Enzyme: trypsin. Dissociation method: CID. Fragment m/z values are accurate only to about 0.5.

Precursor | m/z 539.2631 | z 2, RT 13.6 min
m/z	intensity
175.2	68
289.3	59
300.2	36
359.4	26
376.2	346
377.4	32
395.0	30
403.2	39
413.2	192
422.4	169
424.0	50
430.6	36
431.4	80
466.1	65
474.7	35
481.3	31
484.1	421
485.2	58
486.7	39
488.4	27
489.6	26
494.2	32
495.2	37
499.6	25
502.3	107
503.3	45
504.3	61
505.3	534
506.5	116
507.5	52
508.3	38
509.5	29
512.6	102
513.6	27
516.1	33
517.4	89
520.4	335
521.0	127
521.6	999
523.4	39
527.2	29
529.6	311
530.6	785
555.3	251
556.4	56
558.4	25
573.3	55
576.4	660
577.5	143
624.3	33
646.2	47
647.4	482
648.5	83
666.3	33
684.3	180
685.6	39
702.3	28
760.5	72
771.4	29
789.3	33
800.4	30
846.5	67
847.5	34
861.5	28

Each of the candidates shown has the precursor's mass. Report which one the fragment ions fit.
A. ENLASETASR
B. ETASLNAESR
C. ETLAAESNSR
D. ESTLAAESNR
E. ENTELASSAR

D; ESTLAAESNR. b and y ions that find a matching peak: 2 for A, 6 for B, 7 for C, 14 for D and 2 for E.

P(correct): 0.99
Interpreted peaks: y1+ = 175.2, y2+ = 289.3, b3-H2O+ = 300.2, y3+ = 376.2, y3+ isotope = 377.4, a4+ = 403.2, b4-H2O+ = 413.2, y8-H2O++ = 422.4, b4+ = 431.4, y4-NH3+ = 488.4, b5+ = 502.3, b5+ isotope = 503.3, y4+ = 505.3, y4+ isotope = 506.5, precursor-H2O++ = 530.6, b6-H2O+ = 555.3, b6-H2O+ isotope = 556.4, y5-H2O+ = 558.4, b6+ = 573.3, y5+ = 576.4, y5+ isotope = 577.5, y6+ = 647.4, y6+ isotope = 648.5, b7-H2O+ = 684.3, y7+ = 760.5, b8-H2O+ = 771.4, b8+ = 789.3, y8+ = 861.5